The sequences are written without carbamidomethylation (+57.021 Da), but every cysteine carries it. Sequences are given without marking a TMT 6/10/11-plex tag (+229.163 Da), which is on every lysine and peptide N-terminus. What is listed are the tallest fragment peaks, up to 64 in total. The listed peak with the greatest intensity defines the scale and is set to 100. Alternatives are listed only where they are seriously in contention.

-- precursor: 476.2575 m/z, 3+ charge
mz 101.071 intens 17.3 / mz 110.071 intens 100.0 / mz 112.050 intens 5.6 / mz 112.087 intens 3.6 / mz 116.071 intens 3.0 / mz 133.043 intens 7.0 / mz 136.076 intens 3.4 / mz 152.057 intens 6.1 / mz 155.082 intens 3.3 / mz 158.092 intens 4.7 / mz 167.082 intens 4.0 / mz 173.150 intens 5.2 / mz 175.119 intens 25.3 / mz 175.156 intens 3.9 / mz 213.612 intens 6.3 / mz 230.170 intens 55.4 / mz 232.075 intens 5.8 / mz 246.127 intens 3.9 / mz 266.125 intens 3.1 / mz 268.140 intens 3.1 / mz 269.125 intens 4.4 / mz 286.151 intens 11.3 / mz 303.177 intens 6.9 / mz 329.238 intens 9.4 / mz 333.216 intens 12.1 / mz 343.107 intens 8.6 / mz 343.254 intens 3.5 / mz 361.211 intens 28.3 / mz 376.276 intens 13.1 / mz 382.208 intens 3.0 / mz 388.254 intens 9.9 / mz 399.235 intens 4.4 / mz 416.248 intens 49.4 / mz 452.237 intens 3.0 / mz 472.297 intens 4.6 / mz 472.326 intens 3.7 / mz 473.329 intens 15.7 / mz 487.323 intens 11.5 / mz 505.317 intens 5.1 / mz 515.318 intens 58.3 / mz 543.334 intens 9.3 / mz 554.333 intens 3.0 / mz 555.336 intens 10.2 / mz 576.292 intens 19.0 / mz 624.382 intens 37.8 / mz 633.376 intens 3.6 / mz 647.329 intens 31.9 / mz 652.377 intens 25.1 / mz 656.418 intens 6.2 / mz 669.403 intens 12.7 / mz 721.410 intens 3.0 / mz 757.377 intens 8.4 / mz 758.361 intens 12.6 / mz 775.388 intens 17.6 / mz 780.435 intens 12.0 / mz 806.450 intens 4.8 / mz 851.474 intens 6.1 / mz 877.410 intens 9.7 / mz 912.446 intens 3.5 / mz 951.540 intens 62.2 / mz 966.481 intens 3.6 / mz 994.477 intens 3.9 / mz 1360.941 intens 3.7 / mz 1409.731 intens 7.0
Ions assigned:
m/z 175.119: y(1)
m/z 303.177: y(2)
m/z 576.292: y(4)
m/z 647.329: y(5)
m/z 775.388: y(6)
m/z 912.446: y(7)
m/z 416.248: b(1)
m/z 515.318: b(2)
m/z 652.377: b(3)
m/z 780.435: b(4)
m/z 851.474: b(5)
m/z 158.092: y(1)-NH3
m/z 286.151: y(2)-NH3
m/z 399.235: y(3)-NH3
m/z 758.361: y(6)-NH3
m/z 382.208: b(4)-NH3++
m/z 994.477: b(6)-NH3
m/z 388.254: a(1)
m/z 487.323: a(2)
m/z 624.382: a(3)
m/z 232.075: int. AC
m/z 266.125: int. HQ
m/z 101.071: immonium Q
m/z 110.071: immonium H
m/z 112.087: immonium R-NH3
m/z 133.043: immonium C(cam)
m/z 230.170: tag ion
Potential peptides:
#1 WVHQACLQR (0.99)
Formula: C60[13C]4H100N19[15N]O15S
Error: +0.3 ppm
Taxon: Homo sapiens
Residues whose order the peaks leave open: C6-L7

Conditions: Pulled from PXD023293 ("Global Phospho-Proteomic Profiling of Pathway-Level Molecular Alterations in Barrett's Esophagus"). The sample originates from Homo sapiens. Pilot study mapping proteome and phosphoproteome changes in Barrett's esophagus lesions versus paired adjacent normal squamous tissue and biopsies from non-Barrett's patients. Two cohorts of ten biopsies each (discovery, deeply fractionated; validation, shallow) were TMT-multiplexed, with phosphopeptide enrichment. Sample details: material: esophageal biopsy; multiplexed: Barrett's esophagus, paired adjacent normal and non-Barrett's control biopsies. Enzymatic digestion was performed using trypsin. Tandem mass spectra were obtained on Q Exactive HF-X. Fragment m/z values are singly charged equivalents where a charge could be assigned, and as recorded otherwise.